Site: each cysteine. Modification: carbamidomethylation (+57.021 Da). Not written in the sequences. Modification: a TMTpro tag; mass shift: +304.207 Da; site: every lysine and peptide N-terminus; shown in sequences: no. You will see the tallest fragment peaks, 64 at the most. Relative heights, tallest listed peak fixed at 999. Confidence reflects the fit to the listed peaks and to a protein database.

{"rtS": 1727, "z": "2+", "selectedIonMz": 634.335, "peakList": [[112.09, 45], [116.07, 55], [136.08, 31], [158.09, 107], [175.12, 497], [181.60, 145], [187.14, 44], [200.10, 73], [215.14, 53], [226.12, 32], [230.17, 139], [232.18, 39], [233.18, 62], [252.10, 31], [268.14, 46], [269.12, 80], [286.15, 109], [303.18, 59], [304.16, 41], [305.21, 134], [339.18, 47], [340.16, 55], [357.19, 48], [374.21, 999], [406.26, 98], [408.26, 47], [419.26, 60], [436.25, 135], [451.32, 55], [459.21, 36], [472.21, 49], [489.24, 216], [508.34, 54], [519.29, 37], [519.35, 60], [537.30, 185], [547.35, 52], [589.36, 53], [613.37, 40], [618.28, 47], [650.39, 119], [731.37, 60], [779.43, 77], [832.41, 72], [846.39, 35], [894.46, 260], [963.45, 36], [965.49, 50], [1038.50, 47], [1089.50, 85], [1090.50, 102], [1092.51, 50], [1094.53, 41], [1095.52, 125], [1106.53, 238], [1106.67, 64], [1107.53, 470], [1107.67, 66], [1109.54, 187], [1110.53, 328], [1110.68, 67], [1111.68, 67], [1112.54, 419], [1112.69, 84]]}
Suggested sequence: MTLEDAQR
Probability: 0.99
PTMs: only the fixed ones
Molecular formula: C46[13C]7H91N13[15N]2O18S
Share of listed intensity explained: 48%
Bond coverage: 7 of 7
Protein match: Kynurenine formamidase (Afmid, Q8K4H1)
Protein positions: 211-218
Species: Mus musculus
Observed mass: 1266.655 Da
Peak assignments:
ion	m/z
R-NH3 immonium	112.09
y1-NH3	158.09
y1	175.12
TL-CO internal	187.14
AQ internal	200.10
TL internal	215.14
y2-NH3	286.15
y2	303.18
tag ion	305.21
y3-NH3	357.19
y3	374.21
a1	408.26
b1	436.25
TLED internal	459.21
y4-NH3	472.21
y4	489.24
b2-H2O	519.29
b2	537.30
y5	618.28
b3	650.39
y6	731.37
b4	779.43
y7	832.41
b5	894.46
b6	965.49

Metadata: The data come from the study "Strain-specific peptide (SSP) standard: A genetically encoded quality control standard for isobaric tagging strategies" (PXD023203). Species sampled: Mus musculus. The peptides result from digestion with trypsin. Spectra from Orbitrap Eclipse, fragmentation method HCD.